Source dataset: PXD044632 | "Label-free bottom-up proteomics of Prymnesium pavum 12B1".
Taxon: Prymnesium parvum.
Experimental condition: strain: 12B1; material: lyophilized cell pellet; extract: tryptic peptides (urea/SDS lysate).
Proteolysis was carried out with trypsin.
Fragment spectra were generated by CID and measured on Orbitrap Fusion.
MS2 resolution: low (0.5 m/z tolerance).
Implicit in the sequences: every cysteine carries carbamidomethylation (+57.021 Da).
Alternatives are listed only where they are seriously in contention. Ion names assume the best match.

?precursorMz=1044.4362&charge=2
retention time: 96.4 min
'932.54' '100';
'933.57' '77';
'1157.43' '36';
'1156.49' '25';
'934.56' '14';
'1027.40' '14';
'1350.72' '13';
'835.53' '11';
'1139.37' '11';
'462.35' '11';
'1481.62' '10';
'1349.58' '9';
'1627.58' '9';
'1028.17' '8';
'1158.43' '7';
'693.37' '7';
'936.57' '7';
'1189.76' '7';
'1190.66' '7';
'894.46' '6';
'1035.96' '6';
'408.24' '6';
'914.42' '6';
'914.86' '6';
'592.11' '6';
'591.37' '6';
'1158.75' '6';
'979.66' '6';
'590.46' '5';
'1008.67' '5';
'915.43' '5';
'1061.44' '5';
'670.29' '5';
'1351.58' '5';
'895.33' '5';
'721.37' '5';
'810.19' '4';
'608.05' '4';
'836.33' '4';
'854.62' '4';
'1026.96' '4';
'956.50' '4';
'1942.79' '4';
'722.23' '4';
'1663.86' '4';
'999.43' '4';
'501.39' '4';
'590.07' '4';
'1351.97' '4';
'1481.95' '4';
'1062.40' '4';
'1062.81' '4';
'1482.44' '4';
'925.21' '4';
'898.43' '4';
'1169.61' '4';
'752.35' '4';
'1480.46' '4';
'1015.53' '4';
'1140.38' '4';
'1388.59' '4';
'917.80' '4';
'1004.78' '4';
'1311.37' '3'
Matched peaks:
m/z 462.35: y4
m/z 591.37: y5 +E
m/z 835.53: y7 +PF
m/z 932.54: y8 +P
m/z 1061.44: y9 +E
m/z 1189.76: y10 +Q
m/z 1349.58: y11 +C
m/z 408.24: b3 +EMF
m/z 1027.40: b8
m/z 1156.49: b9 +E
m/z 1350.72: b11 +PP
m/z 1663.86: y14-NH3
m/z 1139.37: b9-NH3
m/z 999.43: a8
m/z 836.33: y7 isotope
m/z 1062.40: y9 isotope
m/z 1140.38: b9-NH3 isotope
m/z 1351.58: b11 isotope
Peptide matches:
  EMFEAMCQEPPFETDVK: 99%
PTMs: only the fixed ones
Mass error: -5.1 ppm
Bond coverage: 9 of 16
Organism: Prymnesium parvum
Stretches of unproven order: E1-F3, E4-M6, T14-K17